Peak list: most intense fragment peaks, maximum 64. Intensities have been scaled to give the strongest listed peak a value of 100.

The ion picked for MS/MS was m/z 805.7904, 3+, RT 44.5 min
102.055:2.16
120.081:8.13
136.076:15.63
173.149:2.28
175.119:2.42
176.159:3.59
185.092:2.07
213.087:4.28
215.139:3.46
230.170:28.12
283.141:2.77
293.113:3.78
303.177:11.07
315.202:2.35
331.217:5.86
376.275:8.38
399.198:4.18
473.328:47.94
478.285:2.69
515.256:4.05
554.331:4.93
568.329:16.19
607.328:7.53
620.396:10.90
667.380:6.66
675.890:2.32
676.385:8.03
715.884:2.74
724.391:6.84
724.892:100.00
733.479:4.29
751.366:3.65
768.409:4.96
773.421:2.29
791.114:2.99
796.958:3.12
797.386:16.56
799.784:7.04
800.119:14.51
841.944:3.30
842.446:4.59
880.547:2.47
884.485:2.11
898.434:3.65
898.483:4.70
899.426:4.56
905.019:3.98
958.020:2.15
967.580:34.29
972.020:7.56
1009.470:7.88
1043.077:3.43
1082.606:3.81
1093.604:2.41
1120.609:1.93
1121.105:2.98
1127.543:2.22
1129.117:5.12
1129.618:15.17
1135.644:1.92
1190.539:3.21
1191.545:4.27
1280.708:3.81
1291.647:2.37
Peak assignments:
y1: 376.28
y2: 473.33
y3: 620.40
y4: 733.48
y5: 880.55
y6: 967.58
y7: 1082.61
y9: 1280.71
y12²⁺: 905.02
y14²⁺: 1043.08
b1: 331.22
b2: 478.29
b3: 607.33
b6: 1135.64
b6²⁺: 568.33
b8²⁺: 667.38
b9²⁺: 724.89
b10²⁺: 768.41
b11²⁺: 841.94
b12²⁺: 898.48
b13²⁺: 972.02
b9-H2O²⁺: 715.88
prec-H2O³⁺: 799.78
prec-NH3³⁺: 800.12
imm. E: 102.06
imm. F: 120.08
intact tag: 230.17
b11²⁺ 13C: 842.45
Suggested sequence: [+229.1629]-TFEGNK[+229.1629]PTN[+0.9840]SFLFPK[+229.1629] (confident)
Formula: C105[13C]12H178N21[15N]3O30 | Share of listed intensity explained: 67% | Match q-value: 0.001 | From protein: Glucose-6-phosphate isomerase (pgi, A0ABX6NKC6) | Residues: 463-477 | Organism: Oceanidesulfovibrio marinus

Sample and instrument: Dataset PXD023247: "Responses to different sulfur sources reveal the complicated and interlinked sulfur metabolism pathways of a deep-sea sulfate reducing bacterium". Material from Oceanidesulfovibrio marinus was analysed. Recorded for this sample: run type: fraction series; strain: CS1; material: cells. The protease here was trypsin. Spectra were acquired by HCD fragmentation; the instrument was Q Exactive Plus.